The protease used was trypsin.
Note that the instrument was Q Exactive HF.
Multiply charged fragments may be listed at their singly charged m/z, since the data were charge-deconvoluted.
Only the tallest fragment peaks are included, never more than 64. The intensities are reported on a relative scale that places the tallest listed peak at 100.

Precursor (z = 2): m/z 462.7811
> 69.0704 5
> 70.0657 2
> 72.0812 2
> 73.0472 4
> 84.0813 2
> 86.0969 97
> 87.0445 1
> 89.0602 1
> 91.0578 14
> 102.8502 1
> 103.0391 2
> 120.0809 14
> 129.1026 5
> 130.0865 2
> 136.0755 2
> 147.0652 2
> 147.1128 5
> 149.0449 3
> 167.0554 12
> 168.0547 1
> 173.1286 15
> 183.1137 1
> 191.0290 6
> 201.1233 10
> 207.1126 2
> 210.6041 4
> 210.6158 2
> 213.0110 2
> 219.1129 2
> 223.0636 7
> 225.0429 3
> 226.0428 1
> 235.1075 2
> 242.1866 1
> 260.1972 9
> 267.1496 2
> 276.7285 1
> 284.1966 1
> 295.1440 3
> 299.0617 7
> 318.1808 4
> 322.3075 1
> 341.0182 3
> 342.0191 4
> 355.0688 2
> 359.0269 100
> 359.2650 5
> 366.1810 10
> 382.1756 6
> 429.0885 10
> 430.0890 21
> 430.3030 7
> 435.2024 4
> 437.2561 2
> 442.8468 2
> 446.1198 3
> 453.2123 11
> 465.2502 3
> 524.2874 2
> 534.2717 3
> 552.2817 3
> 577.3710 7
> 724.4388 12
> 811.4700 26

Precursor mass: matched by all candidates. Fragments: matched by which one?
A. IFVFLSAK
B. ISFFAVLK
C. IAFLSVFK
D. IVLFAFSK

B, i.e. ISFFAVLK. b and y ions matched to peaks: 2 for A, 8 for B, 2 for C and 2 for D.

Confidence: firm, 99%
Peak identities:
86.0969	Imm-L/I
811.4700	y7
173.1286	a2
120.0809	Imm-F
724.4388	y6
453.2123	SFFA internal
201.1233	b2
366.1810	FFA internal
260.1972	y2
577.3710	y5
430.3030	y4
382.1756	SFF internal
147.1128	y1
129.1026	y1-H2O
359.2650	y3
318.1808	FAV internal
295.1440	FF internal
465.2502	FFAV internal
219.1129	FA internal
267.1496	FF-CO internal
72.0812	Imm-V
130.0865	y1-NH3
235.1075	SF internal
84.0813	Imm-K-NH3
207.1126	SF-CO internal
183.1137	b2-H2O
284.1966	AVL internal
242.1866	y2-H2O